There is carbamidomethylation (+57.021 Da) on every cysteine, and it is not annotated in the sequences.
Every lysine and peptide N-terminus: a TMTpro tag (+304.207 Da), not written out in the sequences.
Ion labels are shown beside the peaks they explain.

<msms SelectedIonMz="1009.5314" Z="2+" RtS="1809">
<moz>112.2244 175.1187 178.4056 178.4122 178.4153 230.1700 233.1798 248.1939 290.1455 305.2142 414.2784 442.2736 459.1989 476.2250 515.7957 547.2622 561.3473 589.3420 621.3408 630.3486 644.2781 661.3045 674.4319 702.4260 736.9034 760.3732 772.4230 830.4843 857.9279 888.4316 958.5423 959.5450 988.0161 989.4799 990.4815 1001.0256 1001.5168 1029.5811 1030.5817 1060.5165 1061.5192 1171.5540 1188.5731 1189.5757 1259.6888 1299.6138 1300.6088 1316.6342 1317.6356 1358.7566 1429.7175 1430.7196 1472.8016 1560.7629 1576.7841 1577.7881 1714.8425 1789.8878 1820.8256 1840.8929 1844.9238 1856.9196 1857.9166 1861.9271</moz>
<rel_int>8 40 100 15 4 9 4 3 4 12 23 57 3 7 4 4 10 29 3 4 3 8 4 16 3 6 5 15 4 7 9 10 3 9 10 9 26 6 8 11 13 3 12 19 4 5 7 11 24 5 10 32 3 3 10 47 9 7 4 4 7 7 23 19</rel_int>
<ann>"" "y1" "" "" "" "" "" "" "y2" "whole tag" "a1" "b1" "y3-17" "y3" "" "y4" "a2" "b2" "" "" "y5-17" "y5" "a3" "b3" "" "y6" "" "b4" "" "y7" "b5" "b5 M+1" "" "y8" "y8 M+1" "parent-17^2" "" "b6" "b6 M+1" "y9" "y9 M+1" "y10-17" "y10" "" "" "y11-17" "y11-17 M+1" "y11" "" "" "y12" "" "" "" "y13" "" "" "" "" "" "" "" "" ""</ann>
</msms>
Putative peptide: HFLQQATQVNAWDR, probability 0.99
Elemental formula: C84[13C]7H137N25[15N]2O25
Monoisotopic mass: 2017.0454 Da
Precursor error: +1.4 ppm
Backbone bonds with an ion: 13 of 13
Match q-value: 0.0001
Protein: Nuclear pore glycoprotein p62 (NUP62, P37198)
Residues the ladder does not order: none

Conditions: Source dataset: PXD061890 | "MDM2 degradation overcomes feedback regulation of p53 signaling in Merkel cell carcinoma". Sampled organism(s): Homo sapiens. Protein digestion was performed with trypsin. Fragmentation by HCD; spectra measured on Orbitrap Fusion Lumos.